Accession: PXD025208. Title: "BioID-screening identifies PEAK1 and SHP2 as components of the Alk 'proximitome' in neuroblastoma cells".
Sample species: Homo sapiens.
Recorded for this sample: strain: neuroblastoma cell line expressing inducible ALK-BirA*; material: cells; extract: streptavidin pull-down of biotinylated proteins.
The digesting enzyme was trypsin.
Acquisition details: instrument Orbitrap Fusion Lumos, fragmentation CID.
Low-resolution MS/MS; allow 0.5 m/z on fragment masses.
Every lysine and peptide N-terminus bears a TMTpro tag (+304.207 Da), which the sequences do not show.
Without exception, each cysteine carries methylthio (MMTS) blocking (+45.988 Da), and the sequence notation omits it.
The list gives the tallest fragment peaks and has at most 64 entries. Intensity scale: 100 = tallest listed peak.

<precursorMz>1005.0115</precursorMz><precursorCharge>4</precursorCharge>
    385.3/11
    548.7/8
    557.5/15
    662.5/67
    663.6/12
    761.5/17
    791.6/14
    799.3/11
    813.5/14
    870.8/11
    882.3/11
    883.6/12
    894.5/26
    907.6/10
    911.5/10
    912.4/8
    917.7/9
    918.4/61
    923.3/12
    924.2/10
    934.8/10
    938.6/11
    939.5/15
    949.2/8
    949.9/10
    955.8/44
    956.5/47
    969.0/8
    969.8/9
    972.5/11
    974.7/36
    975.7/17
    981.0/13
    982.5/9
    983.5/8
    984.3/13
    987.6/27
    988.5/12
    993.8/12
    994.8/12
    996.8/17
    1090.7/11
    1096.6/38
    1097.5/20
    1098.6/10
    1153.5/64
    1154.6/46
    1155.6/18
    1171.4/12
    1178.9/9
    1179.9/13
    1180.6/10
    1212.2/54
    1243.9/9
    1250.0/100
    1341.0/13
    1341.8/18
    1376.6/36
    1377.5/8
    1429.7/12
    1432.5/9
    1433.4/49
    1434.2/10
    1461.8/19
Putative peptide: LSQQHSQPLPTGPGLEGFEEDGAALGPEAGEEVLPR, 0.90
PTMs: only the fixed ones
Precursor error: +2.0 ppm
Explained intensity: 25%
Cleavages seen: 9 of 35
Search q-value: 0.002
Protein match: Bromodomain-containing protein 1 (BRD1, O95696)
Residues: 755-790
Taxon: Homo sapiens
Order not fixed by the main ion series: L1-Q7, P8-L9, P10-G17, F18-A23, P27-A29, G30-V33, L34-R36
Ions assigned:
    385.3/11 y3
    548.7/8 y10^2
    557.5/15 b7^2
    662.5/67 b9^2
    663.6/12 ?
    761.5/17 b4 or b11^2
    791.6/14 ?
    799.3/11 y7
    813.5/14 ?
    870.8/11 ?
    882.3/11 ?
    883.6/12 ?
    894.5/26 ?
    907.6/10 ?
    911.5/10 ?
    912.4/8 ?
    917.7/9 ?
    918.4/61 ?
    923.3/12 ?
    924.2/10 ?
    934.8/10 ?
    938.6/11 ?
    939.5/15 ?
    949.2/8 ?
    949.9/10 ?
    955.8/44 ?
    956.5/47 ?
    969.0/8 ?
    969.8/9 ?
    972.5/11 ?
    974.7/36 ?
    975.7/17 ?
    981.0/13 ?
    982.5/9 y9-NH3
    983.5/8 ?
    984.3/13 ?
    987.6/27 ?
    988.5/12 ?
    993.8/12 y19^2
    994.8/12 ?
    996.8/17 ?
    1090.7/11 ?
    1096.6/38 y10
    1097.5/20 y10 isotope
    1098.6/10 ?
    1153.5/64 y11
    1154.6/46 ?
    1155.6/18 ?
    1171.4/12 ?
    1178.9/9 ?
    1179.9/13 ?
    1180.6/10 ?
    1212.2/54 ?
    1243.9/9 ?
    1250.0/100 ?
    1341.0/13 b23^2
    1341.8/18 ?
    1376.6/36 b24^2
    1377.5/8 ?
    1429.7/12 ?
    1432.5/9 ?
    1433.4/49 ?
    1434.2/10 ?
    1461.8/19 ?